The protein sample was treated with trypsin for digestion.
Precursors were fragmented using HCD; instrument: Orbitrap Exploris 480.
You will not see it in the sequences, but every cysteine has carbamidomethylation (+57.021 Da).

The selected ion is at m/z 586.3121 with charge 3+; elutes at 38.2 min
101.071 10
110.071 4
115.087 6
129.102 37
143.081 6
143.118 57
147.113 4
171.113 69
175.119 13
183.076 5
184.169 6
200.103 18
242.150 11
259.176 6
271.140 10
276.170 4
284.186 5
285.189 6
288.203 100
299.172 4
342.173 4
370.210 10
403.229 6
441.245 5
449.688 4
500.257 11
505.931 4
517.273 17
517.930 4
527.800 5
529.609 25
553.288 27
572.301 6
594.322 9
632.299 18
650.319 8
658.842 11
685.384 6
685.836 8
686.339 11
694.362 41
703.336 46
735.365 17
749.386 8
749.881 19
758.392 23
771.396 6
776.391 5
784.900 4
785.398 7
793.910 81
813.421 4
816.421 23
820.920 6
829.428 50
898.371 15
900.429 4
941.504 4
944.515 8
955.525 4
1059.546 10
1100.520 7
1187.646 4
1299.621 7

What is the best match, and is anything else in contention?
VAAQAEKDKLADNDIR
Posterior probability: 99%
Close rivals: -

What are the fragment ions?
immonium Q 101.071
int. AA-CO 115.087
int. AA 143.081
a2 143.118
b2 171.113
y1 175.119
int. AQ 200.103
b3 242.150
int. AAQ 271.140
y2 288.203
b4 370.210
y3 403.229
b5 441.245
y13^3 505.931
y4 517.273
b10^2 527.800
y14^3 529.609
y15^3 553.288
y10^2 594.322
y5 632.299
y11^2 658.842
y12^2 694.362
y6 703.336
b14^2 735.365
y13-H2O^2 749.386
y13-NH3^2 749.881
y13^2 758.392
y14-H2O^2 784.900
y14-NH3^2 785.398
y14^2 793.910
y7 816.421
y15-NH3^2 820.920
y15^2 829.428
b9 941.504
y8 944.515
y9 1059.546
y10 1187.646